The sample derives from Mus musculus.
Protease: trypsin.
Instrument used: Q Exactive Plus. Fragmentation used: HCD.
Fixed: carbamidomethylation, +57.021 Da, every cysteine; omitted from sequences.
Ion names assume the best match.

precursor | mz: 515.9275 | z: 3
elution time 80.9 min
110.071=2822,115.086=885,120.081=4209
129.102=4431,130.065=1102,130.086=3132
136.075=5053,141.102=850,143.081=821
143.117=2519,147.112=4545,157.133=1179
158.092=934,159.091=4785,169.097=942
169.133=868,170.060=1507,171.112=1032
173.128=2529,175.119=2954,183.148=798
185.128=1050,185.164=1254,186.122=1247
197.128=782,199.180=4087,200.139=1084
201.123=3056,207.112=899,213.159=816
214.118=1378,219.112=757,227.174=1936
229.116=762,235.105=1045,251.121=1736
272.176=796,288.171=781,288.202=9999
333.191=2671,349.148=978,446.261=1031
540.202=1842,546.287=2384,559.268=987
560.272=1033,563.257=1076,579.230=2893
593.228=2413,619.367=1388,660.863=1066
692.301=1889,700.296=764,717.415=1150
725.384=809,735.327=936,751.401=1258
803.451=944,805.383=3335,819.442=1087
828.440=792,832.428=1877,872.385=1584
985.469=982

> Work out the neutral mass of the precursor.
(m/z − 1.00728) × 3 = 1544.761 Da.

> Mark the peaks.
* 147.112 = y1 +K
* 333.191 = y2 +W
* 735.327 = y6
* 872.385 = y7 +H
* 985.469 = y8 +I
* 214.118 = b2 +VN
* 129.102 = y1-18
* 130.086 = y1-17
* 186.122 = a2
* 349.148 = int NAY
* 110.071 = H immonium
* 136.075 = Y immonium
* 159.091 = W immonium

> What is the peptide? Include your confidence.
VNAYLIHDTADWK
Match confidence: 99%
Lower-ranked matches: none

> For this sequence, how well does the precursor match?
Referenced to the computed m/z of 515.9281, the error is -1.1 ppm.